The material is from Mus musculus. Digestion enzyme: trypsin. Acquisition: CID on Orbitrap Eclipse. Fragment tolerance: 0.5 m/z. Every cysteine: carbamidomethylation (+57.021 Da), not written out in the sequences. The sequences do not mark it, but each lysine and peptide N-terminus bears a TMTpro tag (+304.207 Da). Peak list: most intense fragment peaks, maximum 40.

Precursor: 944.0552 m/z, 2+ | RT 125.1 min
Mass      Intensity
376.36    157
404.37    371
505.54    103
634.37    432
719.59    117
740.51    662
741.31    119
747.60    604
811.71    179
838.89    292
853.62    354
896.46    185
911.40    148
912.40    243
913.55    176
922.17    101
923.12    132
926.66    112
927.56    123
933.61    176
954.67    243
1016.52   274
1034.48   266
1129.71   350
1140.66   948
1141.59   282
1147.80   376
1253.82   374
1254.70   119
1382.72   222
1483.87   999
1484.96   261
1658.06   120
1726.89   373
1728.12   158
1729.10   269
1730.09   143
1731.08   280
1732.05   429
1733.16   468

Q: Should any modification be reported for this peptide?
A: Modifications to report: none.

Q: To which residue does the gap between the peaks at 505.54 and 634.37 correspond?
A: gap=128.83; residue=glutamate (E); residue mass=129.04

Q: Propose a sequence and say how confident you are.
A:
#1 VTEIWTLPLVAGQR - 0.99

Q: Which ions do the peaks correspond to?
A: y7 at 740.51; y8 +L at 853.62; y9 +T at 954.67; y10 +W at 1140.66; y11 +I at 1253.82; y12 +E at 1382.72; y13 +T at 1483.87; b1 +V at 404.37; b2 +T at 505.54; b3 +E at 634.37; b4 +I at 747.60; b5 +W at 933.61; b6 +T at 1034.48; b7 +L at 1147.80; b6-H2O at 1016.52; b7-H2O at 1129.71; a1 at 376.36; a4 at 719.59; y7 iso1 at 741.31; y10 iso1 at 1141.59; y11 iso1 at 1254.70; y13 iso1 at 1484.96

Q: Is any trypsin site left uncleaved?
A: No.